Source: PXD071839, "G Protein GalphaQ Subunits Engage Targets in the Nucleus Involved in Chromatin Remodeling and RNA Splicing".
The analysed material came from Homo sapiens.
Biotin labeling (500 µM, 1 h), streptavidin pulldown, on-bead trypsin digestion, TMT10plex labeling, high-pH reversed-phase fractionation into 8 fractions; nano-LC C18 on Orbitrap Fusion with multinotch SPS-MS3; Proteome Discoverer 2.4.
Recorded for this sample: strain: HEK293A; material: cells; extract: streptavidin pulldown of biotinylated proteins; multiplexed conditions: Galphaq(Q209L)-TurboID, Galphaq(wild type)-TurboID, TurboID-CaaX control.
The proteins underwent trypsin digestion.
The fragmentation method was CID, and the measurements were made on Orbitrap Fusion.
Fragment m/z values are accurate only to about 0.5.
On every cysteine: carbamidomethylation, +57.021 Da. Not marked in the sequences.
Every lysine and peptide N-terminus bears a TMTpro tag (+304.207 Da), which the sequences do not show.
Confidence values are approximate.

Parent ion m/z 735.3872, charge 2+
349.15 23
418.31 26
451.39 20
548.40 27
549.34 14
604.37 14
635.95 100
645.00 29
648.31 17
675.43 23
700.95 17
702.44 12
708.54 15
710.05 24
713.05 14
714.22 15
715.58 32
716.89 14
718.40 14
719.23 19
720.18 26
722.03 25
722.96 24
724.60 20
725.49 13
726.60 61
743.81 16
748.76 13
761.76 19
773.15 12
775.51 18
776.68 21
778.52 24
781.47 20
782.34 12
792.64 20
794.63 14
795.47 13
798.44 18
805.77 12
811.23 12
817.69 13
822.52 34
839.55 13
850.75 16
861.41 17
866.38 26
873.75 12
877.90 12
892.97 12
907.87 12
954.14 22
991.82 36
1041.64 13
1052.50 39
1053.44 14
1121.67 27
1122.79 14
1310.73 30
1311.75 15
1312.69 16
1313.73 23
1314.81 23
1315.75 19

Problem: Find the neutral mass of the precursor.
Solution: 1468.760 Da, calculated as (m/z − 1.00728) × 2.

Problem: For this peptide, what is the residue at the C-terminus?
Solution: Arginine, R.

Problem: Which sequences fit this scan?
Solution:
* LWAFPSDSSR [highly likely, 95%]

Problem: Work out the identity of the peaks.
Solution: 349.15 [y3], 418.31 [b1], 604.37 [b2], 648.31 [y6], 675.43 [b3], 726.60 [p-H2O^2], 822.52 [b4], 866.38 [y8], 1052.50 [y9], 1053.44 [y9+i], 1121.67 [b7], 1122.79 [b7+i]

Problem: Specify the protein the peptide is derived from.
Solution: HMG box transcription factor BBX (BBX, Q8WY36), residues 170 to 179.

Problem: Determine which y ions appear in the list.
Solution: y3, y6, y8 and y9.

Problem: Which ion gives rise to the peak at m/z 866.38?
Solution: Assignment for m/z 866.38: y8, i.e. the last 8 residues (AFPSDSSR), charge 1+.